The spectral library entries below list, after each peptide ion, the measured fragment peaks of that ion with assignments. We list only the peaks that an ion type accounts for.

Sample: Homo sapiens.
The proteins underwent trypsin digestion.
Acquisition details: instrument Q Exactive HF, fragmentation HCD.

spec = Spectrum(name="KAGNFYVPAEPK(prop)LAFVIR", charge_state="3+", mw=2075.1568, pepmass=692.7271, msms=[
    (169.098, 220, "int. PA"),
    (175.119, 185, "y1"),
    (254.186, 81, "int. PK(prop)-CO"),
    (282.182, 267, "int. PK(prop)"),
    (288.203, 86, "y2"),
    (298.140, 254, "int. PAE"),
    (387.273, 71, "y3"),
    (395.268, 83, "int. PK(prop)L"),
    (500.322, 1000, "y8++"),
    (518.272, 108, "b5"),
    (534.341, 189, "y4"),
    (605.378, 520, "y5"),
    (681.337, 158, "b6"),
    (718.462, 580, "y6"),
    (752.410, 128, "a7"),
    (780.406, 684, "b7"),
    (902.590, 191, "y7"),
    (948.499, 159, "b9"),
    (999.637, 971, "y8"),
    (1077.541, 283, "b10"),
    (1128.683, 108, "y9"),
    (1296.774, 83, "y11")
])
Estimated confidence: fairly high

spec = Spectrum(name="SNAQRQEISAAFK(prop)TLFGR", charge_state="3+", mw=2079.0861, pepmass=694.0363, msms=[
    (175.119, 213, "y1"),
    (202.083, 149, "b2"),
    (232.141, 407, "y2"),
    (379.210, 383, "y3"),
    (407.695, 133, "b7++"),
    (492.294, 334, "y4"),
    (593.344, 1000, "y5"),
    (777.464, 646, "y6"),
    (814.380, 499, "b7"),
    (924.533, 767, "y7"),
    (927.467, 216, "b8"),
    (940.018, 128, "y16++"),
    (995.569, 485, "y8"),
    (1014.493, 118, "b9"),
    (1066.607, 201, "y9"),
    (1085.541, 202, "b10"),
    (1128.576, 147, "a11"),
    (1153.643, 374, "y10"),
    (1156.575, 370, "b11"),
    (1303.643, 143, "b12")
])
Estimated confidence: fairly high

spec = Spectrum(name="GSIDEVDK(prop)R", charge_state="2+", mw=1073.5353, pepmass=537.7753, msms=[
    (86.097, 1000, "imm(L/I)"),
    (102.055, 35, "imm(E)"),
    (117.067, 39, "a2"),
    (145.061, 72, "b2"),
    (173.129, 55, "int. SI-CO"),
    (175.119, 117, "y1"),
    (201.124, 59, "int. SI"),
    (229.119, 111, "int. ID"),
    (240.135, 153, "b3-H2O"),
    (245.077, 43, "int. DE"),
    (258.143, 26, "b3"),
    (342.211, 43, "y2-NH3"),
    (355.160, 25, "b4-H2O"),
    (359.241, 356, "y2"),
    (373.173, 35, "b4"),
    (474.267, 171, "y3"),
    (573.336, 223, "y4"),
    (684.372, 34, "y5-H2O"),
    (702.380, 286, "y5"),
    (799.400, 31, "y6-H2O"),
    (817.406, 649, "y6"),
    (930.487, 45, "y7")
])
Estimated confidence: fairly high

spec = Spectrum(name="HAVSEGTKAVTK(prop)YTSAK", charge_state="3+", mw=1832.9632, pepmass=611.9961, msms=[
    (129.103, 1000, "y1-H2O"),
    (130.087, 124, "y1-NH3"),
    (136.076, 102, "imm(Y)"),
    (147.113, 171, "y1"),
    (181.109, 258, "a2"),
    (209.104, 601, "b2"),
    (230.151, 154, "int. TK"),
    (290.162, 144, "b3-H2O"),
    (305.182, 129, "y3"),
    (308.172, 127, "b3"),
    (406.232, 122, "y4"),
    (432.223, 190, "b9-H2O++"),
    (441.229, 162, "b9++"),
    (569.298, 167, "y5"),
    (581.265, 106, "b6"),
    (664.307, 164, "b7-H2O"),
    (682.316, 215, "b7"),
    (753.416, 156, "y6"),
    (763.909, 205, "y14++"),
    (813.437, 265, "y15++"),
    (848.961, 276, "y16++"),
    (854.465, 489, "y7"),
    (953.533, 380, "y8"),
    (1024.570, 394, "y9")
])
Estimated confidence: fairly high

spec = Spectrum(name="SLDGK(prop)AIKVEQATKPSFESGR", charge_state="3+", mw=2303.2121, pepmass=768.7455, msms=[
    (173.129, 286, "a2"),
    (175.119, 51, "y1"),
    (201.124, 96, "b2"),
    (230.150, 75, "int. TK"),
    (316.150, 45, "b3"),
    (319.173, 64, "y3"),
    (357.177, 91, "int. DGK(prop)"),
    (390.191, 84, "y7++"),
    (428.214, 48, "int. DGK(prop)A"),
    (454.237, 56, "y8++"),
    (610.319, 51, "b6-H2O"),
    (628.332, 44, "b6"),
    (663.700, 97, "y18+++"),
    (682.317, 48, "y6"),
    (702.041, 133, "y19+++"),
    (718.365, 43, "y13++"),
    (741.417, 51, "b7"),
    (762.741, 59, "prec-H2O+++"),
    (779.369, 1000, "y7"),
    (782.406, 144, "y14++"),
    (838.953, 105, "y15++"),
    (874.473, 200, "y16++"),
    (907.465, 79, "y8"),
    (966.527, 56, "y17++"),
    (995.044, 98, "y18++"),
    (1008.514, 115, "y9"),
    (1052.559, 216, "y19++"),
    (1079.558, 66, "y10"),
    (1097.621, 55, "b10"),
    (1207.618, 40, "y11"),
    (1296.721, 42, "b12"),
    (1336.658, 51, "y12"),
    (1397.758, 44, "b13")
])
Estimated confidence: fairly high